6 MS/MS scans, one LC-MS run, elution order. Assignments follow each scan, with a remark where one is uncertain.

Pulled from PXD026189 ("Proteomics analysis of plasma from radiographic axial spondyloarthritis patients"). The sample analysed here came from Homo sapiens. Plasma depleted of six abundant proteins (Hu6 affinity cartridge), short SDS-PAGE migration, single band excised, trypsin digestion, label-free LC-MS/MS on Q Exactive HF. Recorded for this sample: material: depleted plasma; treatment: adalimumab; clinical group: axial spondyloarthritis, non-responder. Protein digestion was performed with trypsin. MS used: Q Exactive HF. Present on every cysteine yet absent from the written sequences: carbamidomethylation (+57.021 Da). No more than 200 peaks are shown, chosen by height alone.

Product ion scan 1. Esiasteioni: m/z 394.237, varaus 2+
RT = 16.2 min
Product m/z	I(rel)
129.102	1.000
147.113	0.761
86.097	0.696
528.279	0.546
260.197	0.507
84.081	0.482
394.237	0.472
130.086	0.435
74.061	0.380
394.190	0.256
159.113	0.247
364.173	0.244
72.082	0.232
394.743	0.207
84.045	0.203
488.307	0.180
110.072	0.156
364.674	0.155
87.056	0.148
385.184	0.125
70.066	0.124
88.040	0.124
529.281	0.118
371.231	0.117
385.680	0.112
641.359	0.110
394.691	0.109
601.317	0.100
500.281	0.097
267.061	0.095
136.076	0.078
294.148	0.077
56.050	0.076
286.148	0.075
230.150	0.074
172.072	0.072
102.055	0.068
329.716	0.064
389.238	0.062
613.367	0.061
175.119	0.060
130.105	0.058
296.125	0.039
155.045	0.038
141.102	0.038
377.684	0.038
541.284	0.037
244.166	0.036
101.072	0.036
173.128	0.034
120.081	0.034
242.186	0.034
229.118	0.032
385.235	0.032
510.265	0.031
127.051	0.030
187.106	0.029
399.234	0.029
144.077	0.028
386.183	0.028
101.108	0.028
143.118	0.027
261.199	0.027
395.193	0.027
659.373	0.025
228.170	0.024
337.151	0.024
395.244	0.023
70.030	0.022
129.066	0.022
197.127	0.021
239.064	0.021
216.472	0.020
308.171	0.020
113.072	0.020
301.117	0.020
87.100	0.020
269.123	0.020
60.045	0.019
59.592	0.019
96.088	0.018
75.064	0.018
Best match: KNGVEIK (confidence 0.95)
Explained intensity: 66%; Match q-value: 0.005; Organism: Homo sapiens; Cleavage: one end was not made by the enzyme
Fragment ions:
- imm. V, 72.08
- imm. E-H2O, 84.05
- imm. K-NH3, 84.08
- imm. L/I, 86.10
- imm. N, 87.06
- imm. L/I iso1, 87.10
- a1, 101.11
- imm. E, 102.06
- y1-H2O, 129.10
- y1-NH3, 130.09
- y1-H2O iso1, 130.11
- int. NG-CO, 144.08
- y1, 147.11
- int. NG, 172.07
- int. VE, 229.12
- y2-H2O, 242.19
- y2, 260.20
- y2 iso1, 261.20
- y3-H2O, 371.23
- precursor-H2O++, 385.24
- y3, 389.24
- precursor++, 394.24
- precursor++ iso1, 394.74
- precursor++ iso2, 395.24
- b4, 399.23
- y4, 488.31
- a5, 500.28
- b5-H2O, 510.27
- b5, 528.28
- b5 iso1, 529.28
- a6, 613.37
- b6, 641.36
- y6, 659.37

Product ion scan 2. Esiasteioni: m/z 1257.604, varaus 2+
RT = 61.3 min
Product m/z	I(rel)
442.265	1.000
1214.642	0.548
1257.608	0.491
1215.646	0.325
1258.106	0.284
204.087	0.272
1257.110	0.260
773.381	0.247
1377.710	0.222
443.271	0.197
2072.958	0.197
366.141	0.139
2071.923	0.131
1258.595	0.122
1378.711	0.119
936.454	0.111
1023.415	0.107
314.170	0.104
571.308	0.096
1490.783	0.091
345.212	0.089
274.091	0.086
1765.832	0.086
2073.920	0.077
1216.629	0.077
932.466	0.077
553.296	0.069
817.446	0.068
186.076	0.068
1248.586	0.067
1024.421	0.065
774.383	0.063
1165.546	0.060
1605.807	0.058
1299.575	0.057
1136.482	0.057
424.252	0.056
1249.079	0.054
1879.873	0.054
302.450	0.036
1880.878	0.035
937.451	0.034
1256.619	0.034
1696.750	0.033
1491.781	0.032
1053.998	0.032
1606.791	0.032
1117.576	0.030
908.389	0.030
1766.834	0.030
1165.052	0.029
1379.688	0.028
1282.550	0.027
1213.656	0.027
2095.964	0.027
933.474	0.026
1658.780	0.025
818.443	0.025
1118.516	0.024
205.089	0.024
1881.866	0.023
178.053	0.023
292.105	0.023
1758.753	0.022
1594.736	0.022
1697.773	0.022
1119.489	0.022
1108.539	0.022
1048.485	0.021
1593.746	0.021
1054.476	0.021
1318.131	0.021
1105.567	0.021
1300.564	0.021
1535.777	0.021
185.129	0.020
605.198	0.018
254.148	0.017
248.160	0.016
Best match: IASFSQNCDIYPGKDFVQ(deam)PPTK as its M+1 isotope (confidence 0.90)
Explained intensity: 56%; Organism: Homo sapiens
Fragment ions:
- b2, 185.13
- y2, 248.16
- b3-H2O, 254.15
- y3, 345.21
- y4-H2O, 424.25
- y4, 442.27
- y4 iso1, 443.27
- y5-H2O, 553.30
- y5, 571.31
- y7, 817.45
- y7 iso1, 818.44
- b8, 908.39
- y8, 932.47
- y8 iso1, 933.47
- b9, 1023.42
- b9 iso1, 1024.42
- y10, 1117.58
- b10-NH3, 1119.49
- b10, 1136.48
- y20++, 1165.05
- y20++ iso1, 1165.55
- y11, 1214.64
- y11 iso1, 1215.65
- precursor-NH3++, 1248.59
- precursor-NH3++ iso1, 1249.08
- b11-NH3, 1282.55
- b11, 1299.58
- y12, 1377.71
- y12 iso1, 1378.71
- y13, 1490.78
- y13 iso1, 1491.78
- y14, 1605.81
- b15, 1696.75
- y15, 1765.83
- y15 iso1, 1766.83
- y16, 1879.87
- y16 iso1, 1880.88
- y16 iso2, 1881.87
- b18, 2071.92

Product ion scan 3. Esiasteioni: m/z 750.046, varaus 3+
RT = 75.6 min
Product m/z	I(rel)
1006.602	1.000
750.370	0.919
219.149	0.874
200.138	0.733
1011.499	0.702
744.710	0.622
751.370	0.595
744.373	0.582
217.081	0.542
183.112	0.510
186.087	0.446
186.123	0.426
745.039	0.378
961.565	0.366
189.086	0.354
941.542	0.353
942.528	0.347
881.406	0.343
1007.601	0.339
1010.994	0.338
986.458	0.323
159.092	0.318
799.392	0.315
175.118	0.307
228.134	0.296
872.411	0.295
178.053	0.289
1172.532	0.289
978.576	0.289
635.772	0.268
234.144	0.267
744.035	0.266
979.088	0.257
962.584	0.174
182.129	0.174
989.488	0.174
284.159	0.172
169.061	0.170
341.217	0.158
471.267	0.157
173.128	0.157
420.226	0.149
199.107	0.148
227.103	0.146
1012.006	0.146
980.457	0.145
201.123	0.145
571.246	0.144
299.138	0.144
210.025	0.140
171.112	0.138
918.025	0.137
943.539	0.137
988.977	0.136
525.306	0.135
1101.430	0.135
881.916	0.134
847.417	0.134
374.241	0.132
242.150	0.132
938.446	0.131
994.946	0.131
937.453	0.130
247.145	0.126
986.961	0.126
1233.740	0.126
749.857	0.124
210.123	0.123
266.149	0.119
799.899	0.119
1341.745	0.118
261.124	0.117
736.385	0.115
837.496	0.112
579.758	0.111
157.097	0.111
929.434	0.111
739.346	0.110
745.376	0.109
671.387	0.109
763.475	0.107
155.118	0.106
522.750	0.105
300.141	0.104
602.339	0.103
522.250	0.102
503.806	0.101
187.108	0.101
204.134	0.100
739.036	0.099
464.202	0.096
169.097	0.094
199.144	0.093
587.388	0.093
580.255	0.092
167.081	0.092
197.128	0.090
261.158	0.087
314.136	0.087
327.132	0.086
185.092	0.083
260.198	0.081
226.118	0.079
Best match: QVFLYPEKDEPTYILNIK + a calcium ion in place of two protons (+37.947 Da) (site open) (confidence 0.90)
Organism: Homo sapiens
Fragment ions:
- a2, 200.14
- b2-H2O, 210.12
- b2, 228.13
- y2, 260.20
- int. ILN, 341.22
- y3, 374.24
- b4-NH3, 471.27
- b8++, 522.25
- b8++ iso1, 522.75
- b9-NH3++, 571.25
- b9++, 579.76
- b9++ iso1, 580.26
- b10-NH3++, 635.77
- precursor-H2O+++, 744.04
- precursor-NH3+++, 744.37
- precursor-NH3+++ iso1, 744.71
- precursor-NH3+++ iso2, 745.04
- precursor-NH3+++ iso3, 745.38
- y6, 763.48
- y13++, 799.39
- y13++ iso1, 799.90
- b14-H2O++, 872.41
- b14++, 881.41
- b15-NH3++, 929.43
- y15++, 937.45
- y8, 961.57
- b16-NH3++, 986.46
- b16-NH3++ iso1, 986.96
- y16++, 1010.99
- y16++ iso1, 1011.50
- y16++ iso2, 1012.01

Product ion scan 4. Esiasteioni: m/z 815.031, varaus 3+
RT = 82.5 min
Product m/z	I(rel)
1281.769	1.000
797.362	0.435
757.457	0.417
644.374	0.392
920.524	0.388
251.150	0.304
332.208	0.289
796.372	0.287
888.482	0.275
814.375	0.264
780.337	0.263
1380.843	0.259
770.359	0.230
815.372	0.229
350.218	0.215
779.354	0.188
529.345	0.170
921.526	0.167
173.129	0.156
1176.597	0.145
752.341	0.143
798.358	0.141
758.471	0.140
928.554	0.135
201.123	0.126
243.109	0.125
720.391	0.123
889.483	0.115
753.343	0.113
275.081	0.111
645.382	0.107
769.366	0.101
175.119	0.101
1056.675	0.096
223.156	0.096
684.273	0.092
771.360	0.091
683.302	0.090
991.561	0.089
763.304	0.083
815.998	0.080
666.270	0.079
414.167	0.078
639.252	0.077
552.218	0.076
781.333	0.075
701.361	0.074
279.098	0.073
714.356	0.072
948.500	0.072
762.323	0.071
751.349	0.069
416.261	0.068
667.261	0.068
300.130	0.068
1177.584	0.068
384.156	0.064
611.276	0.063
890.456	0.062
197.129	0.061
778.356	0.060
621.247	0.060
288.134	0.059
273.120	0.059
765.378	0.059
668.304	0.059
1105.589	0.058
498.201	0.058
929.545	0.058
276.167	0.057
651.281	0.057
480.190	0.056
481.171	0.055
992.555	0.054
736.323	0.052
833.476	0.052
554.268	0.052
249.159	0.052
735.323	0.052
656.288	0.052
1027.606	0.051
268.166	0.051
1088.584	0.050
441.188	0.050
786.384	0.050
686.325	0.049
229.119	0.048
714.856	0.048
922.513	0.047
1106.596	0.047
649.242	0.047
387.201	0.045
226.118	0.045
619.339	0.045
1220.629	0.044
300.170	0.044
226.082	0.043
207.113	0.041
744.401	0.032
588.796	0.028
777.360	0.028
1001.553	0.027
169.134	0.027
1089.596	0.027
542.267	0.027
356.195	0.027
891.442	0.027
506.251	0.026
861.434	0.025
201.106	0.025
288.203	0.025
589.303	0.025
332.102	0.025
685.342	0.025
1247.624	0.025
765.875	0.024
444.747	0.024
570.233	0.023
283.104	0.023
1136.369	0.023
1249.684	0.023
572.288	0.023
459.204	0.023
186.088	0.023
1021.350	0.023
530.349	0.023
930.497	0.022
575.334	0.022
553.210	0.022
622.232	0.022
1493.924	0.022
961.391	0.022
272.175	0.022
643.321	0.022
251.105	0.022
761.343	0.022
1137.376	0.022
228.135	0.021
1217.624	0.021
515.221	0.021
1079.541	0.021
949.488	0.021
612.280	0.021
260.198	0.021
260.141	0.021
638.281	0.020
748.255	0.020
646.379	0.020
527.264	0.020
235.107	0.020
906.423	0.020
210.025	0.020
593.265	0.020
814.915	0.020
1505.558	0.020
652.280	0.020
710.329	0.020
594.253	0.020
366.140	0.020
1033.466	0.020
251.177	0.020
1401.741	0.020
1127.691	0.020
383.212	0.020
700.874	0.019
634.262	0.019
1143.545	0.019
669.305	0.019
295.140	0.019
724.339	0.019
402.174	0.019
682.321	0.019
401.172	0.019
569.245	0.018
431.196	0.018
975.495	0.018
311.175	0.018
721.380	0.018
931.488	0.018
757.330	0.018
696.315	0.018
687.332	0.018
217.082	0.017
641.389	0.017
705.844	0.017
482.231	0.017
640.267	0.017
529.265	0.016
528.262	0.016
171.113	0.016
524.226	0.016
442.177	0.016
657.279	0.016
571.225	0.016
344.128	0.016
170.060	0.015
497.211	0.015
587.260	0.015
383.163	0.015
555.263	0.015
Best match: SLWN(deam)GDTGECTDNAYIDIQLR as its M+1 isotope (confidence 0.90)
Explained intensity: 22%; Organism: Homo sapiens
Fragment ions:
- a2, 173.13
- y1, 175.12
- b2, 201.12
- y2, 288.20
- b3, 387.20
- y3, 416.26
- y4, 529.35
- y4 iso1, 530.35
- y5, 644.37
- y5 iso1, 645.38
- y6, 757.46
- y13-NH3++, 797.36
- y7, 920.52
- y7 iso1, 921.53
- b9, 961.39
- y8, 991.56
- y8 iso1, 992.56
- y9-NH3, 1088.58
- y9-NH3 iso1, 1089.60
- y9, 1105.59
- y9 iso1, 1106.60
- y10, 1220.63
- b14-NH3, 1505.56

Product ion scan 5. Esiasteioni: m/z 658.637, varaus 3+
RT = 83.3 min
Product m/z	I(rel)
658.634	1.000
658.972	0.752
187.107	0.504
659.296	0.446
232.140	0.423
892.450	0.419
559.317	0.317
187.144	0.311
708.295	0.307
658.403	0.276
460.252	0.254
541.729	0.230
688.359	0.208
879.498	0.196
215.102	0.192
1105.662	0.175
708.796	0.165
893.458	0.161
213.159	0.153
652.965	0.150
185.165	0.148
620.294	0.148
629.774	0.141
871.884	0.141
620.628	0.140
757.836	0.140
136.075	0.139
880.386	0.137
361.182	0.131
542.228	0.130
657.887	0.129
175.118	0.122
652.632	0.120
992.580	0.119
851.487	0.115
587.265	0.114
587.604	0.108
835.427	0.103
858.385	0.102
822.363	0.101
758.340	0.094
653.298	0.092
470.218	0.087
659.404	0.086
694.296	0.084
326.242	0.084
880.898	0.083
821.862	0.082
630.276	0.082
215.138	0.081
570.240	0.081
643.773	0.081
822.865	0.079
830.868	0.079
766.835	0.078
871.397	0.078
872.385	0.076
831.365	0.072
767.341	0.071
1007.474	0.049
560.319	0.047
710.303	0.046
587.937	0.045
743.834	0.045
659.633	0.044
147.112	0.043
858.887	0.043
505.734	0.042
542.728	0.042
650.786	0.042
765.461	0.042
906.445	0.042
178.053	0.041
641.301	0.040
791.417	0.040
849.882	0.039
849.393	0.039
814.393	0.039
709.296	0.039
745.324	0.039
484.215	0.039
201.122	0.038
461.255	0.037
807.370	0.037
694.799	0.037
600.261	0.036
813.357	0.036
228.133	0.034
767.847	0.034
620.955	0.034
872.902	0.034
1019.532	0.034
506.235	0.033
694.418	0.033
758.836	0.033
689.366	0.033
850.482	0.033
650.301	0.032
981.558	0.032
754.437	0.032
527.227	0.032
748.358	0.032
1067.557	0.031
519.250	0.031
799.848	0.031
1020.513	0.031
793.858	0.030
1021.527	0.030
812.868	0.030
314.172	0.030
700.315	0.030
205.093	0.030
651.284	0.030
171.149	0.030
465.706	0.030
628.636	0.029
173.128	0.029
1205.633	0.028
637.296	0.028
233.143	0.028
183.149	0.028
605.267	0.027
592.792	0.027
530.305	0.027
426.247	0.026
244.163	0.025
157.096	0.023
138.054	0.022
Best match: unassigned

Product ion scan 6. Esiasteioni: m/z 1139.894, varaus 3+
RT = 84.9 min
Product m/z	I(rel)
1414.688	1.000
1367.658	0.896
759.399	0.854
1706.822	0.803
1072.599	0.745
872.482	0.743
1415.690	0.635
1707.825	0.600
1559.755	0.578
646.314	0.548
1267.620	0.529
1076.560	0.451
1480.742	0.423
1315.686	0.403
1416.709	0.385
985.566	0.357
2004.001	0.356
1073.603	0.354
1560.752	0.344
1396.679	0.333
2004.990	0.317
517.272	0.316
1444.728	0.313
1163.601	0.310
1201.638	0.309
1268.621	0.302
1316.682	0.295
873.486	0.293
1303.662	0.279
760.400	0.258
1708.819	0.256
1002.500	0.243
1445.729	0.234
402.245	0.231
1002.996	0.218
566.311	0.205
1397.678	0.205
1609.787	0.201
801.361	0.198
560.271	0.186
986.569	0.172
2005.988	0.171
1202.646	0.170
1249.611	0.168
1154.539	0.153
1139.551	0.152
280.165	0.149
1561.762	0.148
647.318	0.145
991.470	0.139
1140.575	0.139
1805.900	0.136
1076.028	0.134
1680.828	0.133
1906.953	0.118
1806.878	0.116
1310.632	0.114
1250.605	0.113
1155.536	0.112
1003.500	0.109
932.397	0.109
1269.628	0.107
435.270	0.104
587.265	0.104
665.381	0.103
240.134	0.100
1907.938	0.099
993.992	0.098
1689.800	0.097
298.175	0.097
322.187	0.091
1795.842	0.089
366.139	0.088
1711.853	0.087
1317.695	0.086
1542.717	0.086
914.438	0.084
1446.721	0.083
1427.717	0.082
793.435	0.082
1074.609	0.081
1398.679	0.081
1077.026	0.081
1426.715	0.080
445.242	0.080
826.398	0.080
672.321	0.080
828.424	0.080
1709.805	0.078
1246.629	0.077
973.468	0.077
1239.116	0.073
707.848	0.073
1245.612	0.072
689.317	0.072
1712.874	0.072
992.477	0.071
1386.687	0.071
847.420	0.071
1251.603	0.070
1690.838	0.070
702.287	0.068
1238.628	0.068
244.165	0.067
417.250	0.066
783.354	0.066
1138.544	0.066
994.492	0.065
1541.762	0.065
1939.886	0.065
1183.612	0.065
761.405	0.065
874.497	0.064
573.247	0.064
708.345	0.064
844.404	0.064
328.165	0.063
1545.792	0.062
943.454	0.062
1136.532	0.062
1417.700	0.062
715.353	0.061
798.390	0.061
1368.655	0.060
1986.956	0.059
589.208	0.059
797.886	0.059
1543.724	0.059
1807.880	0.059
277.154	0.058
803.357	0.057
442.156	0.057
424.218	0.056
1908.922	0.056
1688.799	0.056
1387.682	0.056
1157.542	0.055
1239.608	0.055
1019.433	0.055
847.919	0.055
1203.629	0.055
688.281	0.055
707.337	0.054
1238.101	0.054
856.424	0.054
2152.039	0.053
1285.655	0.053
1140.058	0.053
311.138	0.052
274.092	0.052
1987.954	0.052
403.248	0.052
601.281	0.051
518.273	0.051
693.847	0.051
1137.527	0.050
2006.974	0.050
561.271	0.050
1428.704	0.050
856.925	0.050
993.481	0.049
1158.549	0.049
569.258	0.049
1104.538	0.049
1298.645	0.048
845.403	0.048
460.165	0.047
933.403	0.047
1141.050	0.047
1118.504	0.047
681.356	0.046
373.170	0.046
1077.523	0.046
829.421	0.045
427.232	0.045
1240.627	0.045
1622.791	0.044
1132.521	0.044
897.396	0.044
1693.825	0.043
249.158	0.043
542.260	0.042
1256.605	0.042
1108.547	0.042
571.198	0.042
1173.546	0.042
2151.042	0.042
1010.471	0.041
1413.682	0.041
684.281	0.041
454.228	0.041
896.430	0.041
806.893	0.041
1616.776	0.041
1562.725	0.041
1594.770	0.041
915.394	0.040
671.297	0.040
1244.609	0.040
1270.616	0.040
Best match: Q(deam)KDVDKEFYLFPTVFDENESLLLEDNIR (confidence 0.85)
Explained intensity: 68%; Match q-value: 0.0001; Organism: Homo sapiens
Fragment ions:
- b2-H2O, 240.13
- int. YL-CO, 249.16
- int. YL, 277.15
- int. PTV-H2O, 280.17
- int. PTV, 298.18
- int. FY, 311.14
- b3, 373.17
- y3, 402.25
- y3 iso1, 403.25
- int. FPTV, 445.24
- b4-H2O, 454.23
- int. ENES, 460.17
- y4, 517.27
- y4 iso1, 518.27
- int. PTVFD, 560.27
- int. PTVFD iso1, 561.27
- b5-H2O, 569.26
- b5, 587.27
- y5, 646.31
- y5 iso1, 647.32
- int. PTVFDE, 689.32
- b11++, 707.85
- b11++ iso1, 708.35
- y6, 759.40
- y6 iso1, 760.40
- y6 iso2, 761.41
- b13-H2O++, 797.89
- b13-H2O++ iso1, 798.39
- b13++, 806.89
- b7-H2O, 826.40
- b7, 844.40
- b7 iso1, 845.40
- b14-H2O++, 847.42
- b14-H2O++ iso1, 847.92
- b14++, 856.42
- b14++ iso1, 856.93
- y7, 872.48
- y7 iso1, 873.49
- y7 iso2, 874.50
- b8-H2O, 973.47
- y8, 985.57
- y8 iso1, 986.57
- b8, 991.47
- b8 iso1, 992.48
- b8 iso2, 993.48
- y17-NH3++, 993.99
- y17-NH3++ iso1, 994.49
- y17++, 1002.50
- y17++ iso1, 1003.00
- y17++ iso2, 1003.50
- y9, 1072.60
- y9 iso1, 1073.60
- y9 iso2, 1074.61
- y18++, 1076.03
- b9-H2O, 1136.53
- b9-H2O iso1, 1137.53
- b9, 1154.54
- b9 iso1, 1155.54
- b19++, 1173.55
- y10, 1201.64
- y10 iso1, 1202.65
- b10-H2O, 1249.61
- b10-H2O iso1, 1250.61
- b10-H2O iso2, 1251.60
- b10, 1267.62
- b10 iso1, 1268.62
- b10 iso2, 1269.63
- y11, 1315.69
- y11 iso1, 1316.68
- y11 iso2, 1317.70
- b23++, 1386.69
- b11-H2O, 1396.68
- b11-H2O iso1, 1397.68
- b11-H2O iso2, 1398.68
- b11, 1414.69
- b11 iso1, 1415.69
- y12-H2O, 1426.72
- y12-H2O iso1, 1427.72
- y12, 1444.73
- y12 iso1, 1445.73
- y12 iso2, 1446.72
- y13-NH3, 1542.72
- y13-NH3 iso1, 1543.72
- y13, 1559.76
- y13 iso1, 1560.75
- y13 iso2, 1561.76
- b13-H2O, 1594.77
- y14-H2O, 1688.80
- y14-NH3, 1689.80
- y14, 1706.82
- y14 iso1, 1707.83
- y14 iso2, 1708.82
- b14, 1711.85
- y15, 1805.90
- y16, 1906.95
- y17-NH3, 1986.96
- y17-NH3 iso1, 1987.95
- y17, 2004.00
- y17 iso1, 2004.99
- y17 iso2, 2005.99
- y17 iso3, 2006.97
- y18, 2151.04
- y18 iso1, 2152.04